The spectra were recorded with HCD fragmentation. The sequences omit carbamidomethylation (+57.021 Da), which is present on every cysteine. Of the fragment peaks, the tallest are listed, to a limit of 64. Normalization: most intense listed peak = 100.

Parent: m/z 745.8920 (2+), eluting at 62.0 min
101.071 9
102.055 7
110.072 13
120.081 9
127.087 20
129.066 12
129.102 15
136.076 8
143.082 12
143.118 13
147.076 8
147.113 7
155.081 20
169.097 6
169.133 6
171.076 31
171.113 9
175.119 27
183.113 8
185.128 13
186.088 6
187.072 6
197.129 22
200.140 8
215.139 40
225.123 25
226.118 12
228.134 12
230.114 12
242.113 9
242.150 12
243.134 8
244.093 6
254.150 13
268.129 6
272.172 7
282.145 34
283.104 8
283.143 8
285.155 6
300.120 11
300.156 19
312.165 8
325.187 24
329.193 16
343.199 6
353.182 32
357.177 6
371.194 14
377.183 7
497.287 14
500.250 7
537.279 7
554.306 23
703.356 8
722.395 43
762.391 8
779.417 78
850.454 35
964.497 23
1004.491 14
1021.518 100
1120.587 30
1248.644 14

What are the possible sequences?
  EIGAVGNAGPAGPAGPR, probability 99%

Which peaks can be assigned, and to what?
mz,ion
101.071,GA-CO internal
102.055,a1
127.087,GP-CO internal
129.066,GA internal
143.118,IG-CO internal
155.081,GP internal
169.097,PA internal
171.113,IG internal
175.119,y1
186.088,NA internal
215.139,a2
225.123,b2-H2O
226.118,AGP internal
228.134,GAV internal
242.150,IGA internal
243.134,b2
272.172,y2
282.145,b3-H2O
283.143,GPAG internal
285.155,GAVG internal
300.156,b3
312.165,y3-NH3
329.193,y3
343.199,a4
353.182,b4-H2O
371.194,b4
497.287,y5
537.279,y6-NH3
554.306,y6
722.395,y8
762.391,y9-NH3
779.417,y9
850.454,y10
964.497,y11
1004.491,y12-NH3
1021.518,y12
1120.587,y13
1248.644,y15